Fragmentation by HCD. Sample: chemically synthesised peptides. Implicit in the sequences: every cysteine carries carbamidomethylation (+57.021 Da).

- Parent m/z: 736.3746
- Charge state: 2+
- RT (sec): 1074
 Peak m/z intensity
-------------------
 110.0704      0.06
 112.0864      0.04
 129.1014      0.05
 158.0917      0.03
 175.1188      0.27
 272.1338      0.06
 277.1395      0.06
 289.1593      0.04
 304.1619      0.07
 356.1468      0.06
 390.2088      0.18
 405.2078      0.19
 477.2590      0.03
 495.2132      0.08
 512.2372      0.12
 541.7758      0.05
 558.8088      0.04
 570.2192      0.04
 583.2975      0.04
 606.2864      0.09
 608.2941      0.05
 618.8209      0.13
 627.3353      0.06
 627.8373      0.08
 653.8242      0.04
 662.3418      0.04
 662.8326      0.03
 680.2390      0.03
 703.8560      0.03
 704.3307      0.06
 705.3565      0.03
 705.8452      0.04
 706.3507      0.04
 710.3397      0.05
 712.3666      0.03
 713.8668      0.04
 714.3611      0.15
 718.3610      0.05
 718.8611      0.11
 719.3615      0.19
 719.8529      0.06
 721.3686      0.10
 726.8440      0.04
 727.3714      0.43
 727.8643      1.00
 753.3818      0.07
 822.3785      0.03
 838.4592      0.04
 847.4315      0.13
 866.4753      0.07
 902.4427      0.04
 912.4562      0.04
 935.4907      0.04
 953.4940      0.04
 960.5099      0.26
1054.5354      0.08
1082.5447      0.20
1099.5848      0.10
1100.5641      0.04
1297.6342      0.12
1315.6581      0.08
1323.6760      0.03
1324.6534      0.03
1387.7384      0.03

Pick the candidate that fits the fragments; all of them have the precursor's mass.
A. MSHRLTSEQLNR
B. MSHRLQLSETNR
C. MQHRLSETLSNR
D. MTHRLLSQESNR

Answer B: MSHRLQLSETNR.

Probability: 99%
Peak labels:
mz,ion
110.0704,imm(H)
112.0864,imm(R-NH3)
158.0917,y1-NH3
175.1188,y1
272.1338,y2-NH3
289.1593,y2
390.2088,y3
477.2590,b8²⁺
495.2132,b4-NH3
512.2372,b4
541.7758,b9²⁺
558.8088,y9²⁺
583.2975,b10-H2O²⁺
606.2864,y5
608.2941,b5-NH3
618.8209,y10-NH3²⁺
627.3353,y10²⁺
627.8373,y10²⁺ 13C
662.3418,y11-NH3²⁺
719.3615,y6
727.3714,parent-H2O²⁺
727.8643,parent-NH3²⁺
753.3818,b6
847.4315,y7
866.4753,b7
935.4907,b8-H2O
953.4940,b8
960.5099,y8
1082.5447,b9
1099.5848,y9-NH3
1297.6342,b11
1323.6760,y11-NH3